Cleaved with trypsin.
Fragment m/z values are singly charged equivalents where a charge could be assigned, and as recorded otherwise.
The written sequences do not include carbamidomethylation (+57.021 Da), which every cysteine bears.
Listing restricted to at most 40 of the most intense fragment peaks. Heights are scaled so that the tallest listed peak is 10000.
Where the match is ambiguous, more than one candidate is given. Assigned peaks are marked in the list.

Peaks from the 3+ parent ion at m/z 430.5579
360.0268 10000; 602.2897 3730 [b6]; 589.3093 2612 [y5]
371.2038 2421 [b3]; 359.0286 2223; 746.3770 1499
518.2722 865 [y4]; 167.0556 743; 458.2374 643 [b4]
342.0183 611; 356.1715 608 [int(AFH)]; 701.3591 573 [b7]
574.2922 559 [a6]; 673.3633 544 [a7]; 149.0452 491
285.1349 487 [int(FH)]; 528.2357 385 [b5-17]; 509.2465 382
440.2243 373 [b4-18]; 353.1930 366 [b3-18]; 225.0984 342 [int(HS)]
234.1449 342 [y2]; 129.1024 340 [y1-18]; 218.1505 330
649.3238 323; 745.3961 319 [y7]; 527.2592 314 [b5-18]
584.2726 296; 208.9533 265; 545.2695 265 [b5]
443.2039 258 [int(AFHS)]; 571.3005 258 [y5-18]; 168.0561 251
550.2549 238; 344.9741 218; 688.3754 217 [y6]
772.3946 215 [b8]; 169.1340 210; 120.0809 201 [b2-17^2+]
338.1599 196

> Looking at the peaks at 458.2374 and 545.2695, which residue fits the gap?
For a gap of 87.0321, the match is serine (S), with residue mass 87.0320.

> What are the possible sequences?
RVN(+0.98)SSGVAFHSK, probability 0.95

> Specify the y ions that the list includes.
y2, y4, y5, y6 and y7.

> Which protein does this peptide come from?
Fatty acid synthase (SFRICE_016610, A0A2H1WN88, Spodoptera frugiperda), residues 750 to 761; it is shared, with other genes numbering 2.

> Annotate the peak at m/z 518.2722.
Peak m/z 518.2722 -> y4: the last 4 residues (FHSK), charge 1+.

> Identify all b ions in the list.
b3, b4, b5, b6, b7 and b8.